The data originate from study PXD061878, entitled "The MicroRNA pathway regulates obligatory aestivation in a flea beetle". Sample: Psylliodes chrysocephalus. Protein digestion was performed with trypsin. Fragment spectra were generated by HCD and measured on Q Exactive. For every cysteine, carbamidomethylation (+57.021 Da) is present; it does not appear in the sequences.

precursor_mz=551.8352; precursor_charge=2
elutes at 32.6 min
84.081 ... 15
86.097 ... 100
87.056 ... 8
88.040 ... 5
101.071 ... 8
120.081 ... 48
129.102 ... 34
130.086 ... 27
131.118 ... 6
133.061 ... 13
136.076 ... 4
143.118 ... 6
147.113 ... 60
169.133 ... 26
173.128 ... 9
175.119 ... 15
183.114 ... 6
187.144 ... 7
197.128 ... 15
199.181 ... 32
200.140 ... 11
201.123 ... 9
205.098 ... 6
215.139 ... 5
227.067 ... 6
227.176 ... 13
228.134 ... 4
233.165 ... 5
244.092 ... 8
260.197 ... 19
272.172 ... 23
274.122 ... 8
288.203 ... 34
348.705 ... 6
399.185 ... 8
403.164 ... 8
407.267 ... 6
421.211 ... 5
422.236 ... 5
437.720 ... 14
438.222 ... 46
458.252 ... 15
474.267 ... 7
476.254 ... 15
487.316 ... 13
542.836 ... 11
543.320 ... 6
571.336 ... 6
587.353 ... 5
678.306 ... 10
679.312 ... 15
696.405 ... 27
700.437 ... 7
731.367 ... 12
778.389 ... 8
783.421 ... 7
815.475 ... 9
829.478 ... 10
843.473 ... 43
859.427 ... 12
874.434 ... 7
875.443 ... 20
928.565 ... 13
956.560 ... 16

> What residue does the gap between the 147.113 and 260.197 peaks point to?
The step is 113.084; leucine or isoleucine (L/I) has residue mass 113.084 and matches it.

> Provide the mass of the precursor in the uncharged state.
A neutral mass of 1101.656 Da follows from (m/z − 1.00728) × 2.

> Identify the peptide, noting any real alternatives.
ESRPLLFIK
Posterior probability: 0.85
Alternative assignments: something unlisted [0.15]

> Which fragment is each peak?
Imm-K-NH3 = 84.08; Imm-L/I = 86.10; Imm-F = 120.08; y1-H2O = 129.10; y1-NH3 = 130.09; y1 = 147.11; y2 = 260.20; b6(2+) = 348.71; y3 = 407.27; b7(2+) = 422.24; y8(2+) = 487.32; precursor-H2O(2+) = 542.84; precursor-NH3(2+) = 543.32; b6 = 696.41; a7 = 815.48; b7 = 843.47; a8 = 928.57; b8 = 956.56

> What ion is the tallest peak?
It is Imm-L/I at m/z 86.097: the immonium ion of leucine or isoleucine.